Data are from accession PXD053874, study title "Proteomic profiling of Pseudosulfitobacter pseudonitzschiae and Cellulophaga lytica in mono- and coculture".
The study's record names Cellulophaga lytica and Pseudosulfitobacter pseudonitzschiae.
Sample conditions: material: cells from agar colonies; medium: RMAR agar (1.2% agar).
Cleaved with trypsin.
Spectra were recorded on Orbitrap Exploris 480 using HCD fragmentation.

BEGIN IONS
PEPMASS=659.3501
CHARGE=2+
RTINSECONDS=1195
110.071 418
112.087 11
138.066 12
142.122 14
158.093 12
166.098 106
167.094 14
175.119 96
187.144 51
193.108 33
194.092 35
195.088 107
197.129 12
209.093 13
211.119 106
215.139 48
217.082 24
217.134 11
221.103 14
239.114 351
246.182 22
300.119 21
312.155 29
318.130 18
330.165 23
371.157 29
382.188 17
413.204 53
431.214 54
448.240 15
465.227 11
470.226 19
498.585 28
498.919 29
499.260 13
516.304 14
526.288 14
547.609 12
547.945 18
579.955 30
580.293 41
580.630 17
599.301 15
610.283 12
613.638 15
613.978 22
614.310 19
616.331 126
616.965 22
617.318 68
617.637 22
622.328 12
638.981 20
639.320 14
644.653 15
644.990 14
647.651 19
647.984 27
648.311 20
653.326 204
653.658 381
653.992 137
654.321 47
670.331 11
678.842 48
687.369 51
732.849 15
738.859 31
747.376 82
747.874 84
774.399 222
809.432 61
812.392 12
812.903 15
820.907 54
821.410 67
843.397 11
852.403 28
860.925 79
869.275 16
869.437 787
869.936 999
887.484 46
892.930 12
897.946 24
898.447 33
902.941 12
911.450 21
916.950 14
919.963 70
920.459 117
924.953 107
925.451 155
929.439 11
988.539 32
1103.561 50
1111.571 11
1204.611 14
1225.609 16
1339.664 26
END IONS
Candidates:
1. LTDTISAPASDVK (90%)
Mods: none | Elemental formula: C56H96N14O22 | Precursor mass error: +2.5 ppm | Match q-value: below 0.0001 | Protein: Polyribonucleotide nucleotidyltransferase (pnp, F0RB86) | Species: Cellulophaga lytica | Neutral mass: 1316.686 Da | Order not fixed by the main ion series: P8-A9, S10-D11, V12-K13
Annotated peaks: 187.144 (a2) | 197.129 (b2-H2O) | 215.139 (b2) | 246.182 (y2) | 312.155 (b3-H2O) | 330.165 (b3) | 413.204 (b4-H2O) | 431.214 (b4) | 448.240 (y4) | 526.288 (b5-H2O) | 599.301 (y6-NH3) | 616.331 (y6) | 687.369 (y7) | 774.399 (y8) | 887.484 (y9) | 988.539 (y10) | 1103.561 (y11) | 1204.611 (y12)